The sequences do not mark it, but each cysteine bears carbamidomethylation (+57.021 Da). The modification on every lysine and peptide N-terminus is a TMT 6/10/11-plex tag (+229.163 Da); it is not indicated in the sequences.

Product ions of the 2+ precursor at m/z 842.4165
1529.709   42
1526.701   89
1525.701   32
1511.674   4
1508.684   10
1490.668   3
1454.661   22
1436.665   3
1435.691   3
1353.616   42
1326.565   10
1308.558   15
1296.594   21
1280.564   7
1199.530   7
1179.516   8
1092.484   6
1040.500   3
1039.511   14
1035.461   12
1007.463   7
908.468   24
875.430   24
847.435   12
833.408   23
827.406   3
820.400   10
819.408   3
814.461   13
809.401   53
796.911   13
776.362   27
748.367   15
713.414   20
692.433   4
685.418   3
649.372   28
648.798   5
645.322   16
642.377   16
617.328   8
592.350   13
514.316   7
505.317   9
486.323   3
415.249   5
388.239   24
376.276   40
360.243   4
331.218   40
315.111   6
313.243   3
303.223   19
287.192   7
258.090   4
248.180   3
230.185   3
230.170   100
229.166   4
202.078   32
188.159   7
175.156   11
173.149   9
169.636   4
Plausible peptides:
- TGPCMVCGSEK - 99%
Modified residues: only the fixed ones | Elemental formula: C63[13C]8H120N16[15N]2O22S3 | Theoretical neutral mass: 1682.8196 Da | Precursor mass error: -0.7 ppm | Explained intensity: 60% | Cleavages seen: 9 of 10 | Neutral mass: 1682.818 Da
Identified fragments: {"230.170": "cleaved tag", "258.090": "int. PC", "303.223": "a1", "315.111": "int. GPC", "331.218": "b1", "360.243": "a2", "376.276": "y1", "388.239": "b2", "505.317": "y2", "592.350": "y3", "617.328": "a4", "645.322": "b4", "648.798": "y9(2+)", "649.372": "y4", "748.367": "a5", "776.362": "b5", "809.401": "y5", "833.408": "prec-H2O(2+)", "847.435": "a6", "875.430": "b6", "908.468": "y6", "1007.463": "a7", "1035.461": "b7", "1039.511": "y7", "1092.484": "b8", "1179.516": "b9", "1280.564": "a10", "1296.594": "y9", "1308.558": "b10", "1353.616": "y10"}

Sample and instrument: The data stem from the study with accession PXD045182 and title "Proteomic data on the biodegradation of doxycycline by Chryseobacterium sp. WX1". Material from Chryseobacterium sp. P567 was analysed. A doxycycline-degrading bacterium, Chryseobacterium sp. WX1, was studied to understand the molecular basis of doxycycline degradation. Cells were grown in triplicate in degradation medium with or without doxycycline (50 mg/L) for 24 h, and proteomes were compared by TMT-labelled quantitative proteomics, with the pooled TMT sample fractionated into 14 runs. Conditions of this sample: strain: WX1; material: cells; time: 24 h; medium: doxycycline degradation medium. Protein digestion was performed with trypsin. Tandem mass spectra were obtained on Orbitrap Exploris 480 by means of HCD fragmentation.